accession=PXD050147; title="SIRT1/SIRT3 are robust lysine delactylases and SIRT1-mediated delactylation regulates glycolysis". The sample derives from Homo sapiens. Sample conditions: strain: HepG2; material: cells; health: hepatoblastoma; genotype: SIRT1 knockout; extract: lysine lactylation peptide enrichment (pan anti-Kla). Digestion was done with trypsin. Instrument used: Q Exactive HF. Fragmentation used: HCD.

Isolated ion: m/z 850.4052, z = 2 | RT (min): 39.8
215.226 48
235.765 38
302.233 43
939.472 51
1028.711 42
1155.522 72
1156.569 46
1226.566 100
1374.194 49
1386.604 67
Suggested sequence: ITVC[+57.0215]ATDDSYQK[+72.0211]AR
Reliability: tentative
Observed mass: 1698.796 Da
Ion assignments:
215.226 48 unknown
235.765 38 unknown
302.233 43 unknown
939.472 51 unknown
1028.711 42 unknown
1155.522 72 y9
1156.569 46 unknown
1226.566 100 y10
1374.194 49 unknown
1386.604 67 y11